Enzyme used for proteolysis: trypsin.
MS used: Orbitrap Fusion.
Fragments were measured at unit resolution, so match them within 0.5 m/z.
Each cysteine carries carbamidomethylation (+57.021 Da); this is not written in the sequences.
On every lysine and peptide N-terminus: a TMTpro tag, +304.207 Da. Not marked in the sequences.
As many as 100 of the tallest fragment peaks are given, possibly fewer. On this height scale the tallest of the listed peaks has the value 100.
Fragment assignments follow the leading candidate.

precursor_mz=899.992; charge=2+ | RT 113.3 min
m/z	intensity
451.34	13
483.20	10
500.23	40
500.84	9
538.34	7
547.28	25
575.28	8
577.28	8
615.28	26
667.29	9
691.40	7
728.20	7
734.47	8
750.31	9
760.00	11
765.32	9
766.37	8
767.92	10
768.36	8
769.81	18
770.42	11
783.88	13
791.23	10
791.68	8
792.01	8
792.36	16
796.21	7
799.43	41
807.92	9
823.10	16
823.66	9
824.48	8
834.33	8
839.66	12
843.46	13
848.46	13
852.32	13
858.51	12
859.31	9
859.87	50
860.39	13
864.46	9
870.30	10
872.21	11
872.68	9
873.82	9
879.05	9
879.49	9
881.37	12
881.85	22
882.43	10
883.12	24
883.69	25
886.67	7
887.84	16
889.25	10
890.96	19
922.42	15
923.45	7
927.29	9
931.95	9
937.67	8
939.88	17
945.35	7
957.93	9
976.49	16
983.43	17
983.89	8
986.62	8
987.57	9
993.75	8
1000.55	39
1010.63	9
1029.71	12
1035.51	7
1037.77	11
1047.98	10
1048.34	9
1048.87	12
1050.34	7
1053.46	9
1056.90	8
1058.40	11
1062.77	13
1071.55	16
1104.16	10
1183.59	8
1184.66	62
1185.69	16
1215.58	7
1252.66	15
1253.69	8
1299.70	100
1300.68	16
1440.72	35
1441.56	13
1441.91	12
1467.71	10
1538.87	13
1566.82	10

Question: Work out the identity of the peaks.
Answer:
500.23	y5
615.28	y6
728.20	y7
799.43	y8
1252.66	y12
547.28	b2
1000.55	b6
1071.55	b7
1184.66	b8
1299.70	b9
1467.71	b11
1538.87	b12
483.20	y5-NH3
881.37	y9-NH3
890.96	prec-H2O^2
1185.69	b8 M+1
1253.69	y12 M+1
1300.68	b9 M+1

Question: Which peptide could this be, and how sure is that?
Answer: {"EIPAWVALDPAAQN": "very strong"}